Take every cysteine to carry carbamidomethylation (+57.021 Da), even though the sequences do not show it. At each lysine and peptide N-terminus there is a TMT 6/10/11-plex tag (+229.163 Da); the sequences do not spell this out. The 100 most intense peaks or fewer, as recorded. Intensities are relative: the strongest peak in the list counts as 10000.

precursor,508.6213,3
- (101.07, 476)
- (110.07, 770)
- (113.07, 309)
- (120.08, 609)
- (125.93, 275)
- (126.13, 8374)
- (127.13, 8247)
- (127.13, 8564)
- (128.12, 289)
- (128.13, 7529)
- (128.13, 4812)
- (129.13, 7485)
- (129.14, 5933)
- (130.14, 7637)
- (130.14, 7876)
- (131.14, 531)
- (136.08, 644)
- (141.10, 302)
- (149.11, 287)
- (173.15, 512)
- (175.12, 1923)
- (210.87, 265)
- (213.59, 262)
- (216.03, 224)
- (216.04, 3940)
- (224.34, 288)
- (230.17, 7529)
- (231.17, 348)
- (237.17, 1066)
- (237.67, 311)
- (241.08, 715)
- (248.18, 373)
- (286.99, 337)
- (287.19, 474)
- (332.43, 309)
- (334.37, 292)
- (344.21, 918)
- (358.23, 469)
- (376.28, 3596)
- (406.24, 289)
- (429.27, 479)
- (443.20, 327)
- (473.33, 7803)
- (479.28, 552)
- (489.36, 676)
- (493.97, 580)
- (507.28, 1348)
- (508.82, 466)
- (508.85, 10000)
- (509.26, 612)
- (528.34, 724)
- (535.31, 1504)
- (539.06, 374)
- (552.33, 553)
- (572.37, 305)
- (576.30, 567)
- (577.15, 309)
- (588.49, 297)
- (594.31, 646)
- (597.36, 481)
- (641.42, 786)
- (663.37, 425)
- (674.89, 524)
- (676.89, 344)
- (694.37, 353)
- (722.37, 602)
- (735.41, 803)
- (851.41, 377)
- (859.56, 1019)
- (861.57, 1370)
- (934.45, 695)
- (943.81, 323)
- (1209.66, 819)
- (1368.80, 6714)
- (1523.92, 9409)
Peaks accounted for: 101.07 = imm Q; 126.13 = reporter; 127.13 = reporter; 127.13 = reporter; 128.13 = reporter; 128.13 = reporter; 129.13 = reporter; 129.14 = reporter; 130.14 = reporter; 130.14 = reporter; 131.14 = reporter; 136.08 = imm Y; 230.17 = cleaved tag; 231.17 = cleaved tag isotope; 237.17 = y2++; 237.67 = y2++ isotope; 344.21 = b1; 376.28 = y1; 473.33 = y2; 479.28 = a2; 576.30 = b3-H2O; 594.31 = b3; 694.37 = a4; 722.37 = b4; 851.41 = b5; 934.45 = b6-H2O
Putative peptide: NYSQETVPK 99%
Elemental formula: C62[13C]8H112N14[15N]2O21
Calculated mass: 1522.8397 Da
Precursor error: +1.6 ppm
Explained intensity: 63%
Bond coverage: 6 of 8
Protein: Sickle tail protein homolog (KIAA1217, Q5T5P2)
Location: 1257-1265
Organism: Homo sapiens
Observed mass: 1522.842 Da
Residues the ladder does not order: Y2-S3, T6-V7

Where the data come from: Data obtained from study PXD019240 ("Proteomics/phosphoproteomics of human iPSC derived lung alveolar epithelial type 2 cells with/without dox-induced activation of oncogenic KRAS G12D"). The sample originates from Homo sapiens. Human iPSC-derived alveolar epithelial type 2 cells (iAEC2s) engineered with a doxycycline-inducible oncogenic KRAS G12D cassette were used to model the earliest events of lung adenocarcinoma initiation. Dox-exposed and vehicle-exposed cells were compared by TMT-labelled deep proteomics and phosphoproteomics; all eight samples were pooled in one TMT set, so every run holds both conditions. The sample: strain: iPSC line with NKX2-1 GFP and SFTPC tdTomato reporters; material: iPSC-derived alveolar epithelial type 2 cells; genotype: doxycycline-inducible KRAS G12D in AAVS1; extract: whole proteome; tmt mix: doxycycline vs vehicle. Proteolytic enzyme: trypsin. MS used: Q Exactive HF-X. The software merged each recognised isotope cluster into one peak at charge 1.